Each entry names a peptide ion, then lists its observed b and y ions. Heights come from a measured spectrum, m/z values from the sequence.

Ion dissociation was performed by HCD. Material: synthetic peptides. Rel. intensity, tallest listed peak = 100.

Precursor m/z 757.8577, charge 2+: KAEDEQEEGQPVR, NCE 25
175.119	42	y1
200.139	26	b2
274.187	2	y2
329.182	27	b3
371.240	100	y3
444.209	80	b4
499.299	9	y4
556.320	64	y5
573.251	26	b5
685.363	52	y6
693.810	19	y12^2+
701.310	14	b6
814.405	45	y7
830.353	28	b7
942.464	45	y8
959.395	35	b8
1016.417	9	b9
1071.506	79	y9
1144.475	58	b10
1186.533	44	y10
1315.576	55	y11
1340.596	21	b12
1386.613	73	y12

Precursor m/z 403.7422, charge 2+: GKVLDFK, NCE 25
147.113	13	y1
186.124	42	b2
285.192	16	b3
294.181	100	y2
375.231	6	y6^2+
398.276	6	b4
409.208	13	y3
513.303	41	b5
522.292	35	y4
621.361	92	y5
660.372	3	b6

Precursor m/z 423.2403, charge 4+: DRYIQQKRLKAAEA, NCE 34
219.098	3	y2
272.135	66	b2
338.674	6	b5^2+
363.537	3	b8^3+
379.730	1	y7^2+
401.232	8	b9^3+
419.254	7	y11^3+
435.199	100	b3
443.777	4	y8^2+
443.930	11	b10^3+
467.609	22	b11^3+
473.609	3	y12^3+
491.288	35	b12^3+
507.806	8	y9^2+
525.642	9	y13^3+
534.302	17	b13^3+
544.802	9	b8^2+
548.283	49	b4
571.836	9	y10^2+
601.344	9	b9^2+
602.351	3	y6
665.391	14	b10^2+
676.341	12	b5
700.910	14	b11^2+
736.428	6	b12^2+
804.400	3	b6
932.495	1	b7